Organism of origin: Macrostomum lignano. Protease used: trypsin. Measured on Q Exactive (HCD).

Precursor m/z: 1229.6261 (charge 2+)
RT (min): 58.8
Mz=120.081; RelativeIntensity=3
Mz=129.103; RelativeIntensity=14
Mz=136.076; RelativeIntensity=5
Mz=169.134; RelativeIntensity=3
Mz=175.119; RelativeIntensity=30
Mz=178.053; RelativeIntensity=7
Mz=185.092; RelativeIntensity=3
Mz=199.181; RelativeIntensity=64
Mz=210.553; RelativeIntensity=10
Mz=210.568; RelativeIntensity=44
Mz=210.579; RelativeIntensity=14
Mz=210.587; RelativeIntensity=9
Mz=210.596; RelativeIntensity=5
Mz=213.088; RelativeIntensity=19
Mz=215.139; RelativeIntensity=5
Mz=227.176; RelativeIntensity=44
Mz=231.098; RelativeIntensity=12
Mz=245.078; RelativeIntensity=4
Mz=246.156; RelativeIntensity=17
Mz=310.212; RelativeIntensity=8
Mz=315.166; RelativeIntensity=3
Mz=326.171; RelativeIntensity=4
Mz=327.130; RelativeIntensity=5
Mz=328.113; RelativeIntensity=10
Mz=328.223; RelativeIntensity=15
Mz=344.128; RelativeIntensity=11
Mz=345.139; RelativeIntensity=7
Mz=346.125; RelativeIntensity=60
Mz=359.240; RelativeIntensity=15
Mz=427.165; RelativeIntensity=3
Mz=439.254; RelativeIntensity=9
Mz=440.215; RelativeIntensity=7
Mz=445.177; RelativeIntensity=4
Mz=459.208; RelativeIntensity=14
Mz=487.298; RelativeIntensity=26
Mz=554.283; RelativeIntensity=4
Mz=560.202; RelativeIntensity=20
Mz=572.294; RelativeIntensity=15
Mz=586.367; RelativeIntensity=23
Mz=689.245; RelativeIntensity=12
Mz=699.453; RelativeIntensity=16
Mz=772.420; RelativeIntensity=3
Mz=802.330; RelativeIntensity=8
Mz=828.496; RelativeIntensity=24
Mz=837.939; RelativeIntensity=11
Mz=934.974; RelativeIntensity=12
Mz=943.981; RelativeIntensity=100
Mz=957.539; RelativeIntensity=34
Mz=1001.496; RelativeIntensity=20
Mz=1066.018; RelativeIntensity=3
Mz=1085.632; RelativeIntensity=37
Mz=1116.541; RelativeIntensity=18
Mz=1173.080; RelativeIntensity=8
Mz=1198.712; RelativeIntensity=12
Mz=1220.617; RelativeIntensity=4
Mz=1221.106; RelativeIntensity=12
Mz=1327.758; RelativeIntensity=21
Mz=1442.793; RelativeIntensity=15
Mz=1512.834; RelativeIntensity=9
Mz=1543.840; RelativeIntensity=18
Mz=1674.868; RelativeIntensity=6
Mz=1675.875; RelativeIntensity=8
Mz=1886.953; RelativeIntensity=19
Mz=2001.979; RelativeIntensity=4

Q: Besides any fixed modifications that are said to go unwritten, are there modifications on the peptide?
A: No.

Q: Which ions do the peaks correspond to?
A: 175.119: y1 +R, 246.156: y2 +A, 359.240: y3 +L, 487.298: y4 +Q, 586.367: y5 +V, 699.453: y6 +I, 828.496: y7 +E, 957.539: y8 +E, 1085.632: y9 +K, 1198.712: y10 +L, 1327.758: y11 +E, 1442.793: y12 +D, 1543.840: y13 +T, 772.420: y13(2+), 1674.868: y14 +M, 837.939: y14(2+), 1886.953: y16 +PD, 943.981: y16(2+), 2001.979: y17 +D, 1001.496: y17(2+), 1066.018: y18(2+) +E, 1116.541: y19(2+) +T, 1173.080: y20(2+) +I, 227.176: b2 +II, 328.223: b3 +T, 572.294: b5 +ED, 934.974: y16-18(2+), 310.212: b3-18, 439.254: b4-18, 554.283: b5-18, 199.181: a2, 1220.617: parent-18(2+), 1221.106: parent-17(2+), 185.092: internal-DP-28, 213.088: internal-DP, 215.139: internal-IT, 231.098: internal-TE, 245.078: internal-ED, 328.113: internal-DPD, 344.128: internal-PDM, 346.125: internal-TED, 445.177: internal-PDMT, 459.208: internal-ITED, 560.202: internal-PDMTD, 689.245: internal-PDMTDE, 1675.875: y14+i

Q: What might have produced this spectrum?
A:
#1 IITEDPDMTDELKEEIVQLAR, near certain

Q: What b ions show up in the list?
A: b2, b3 and b5.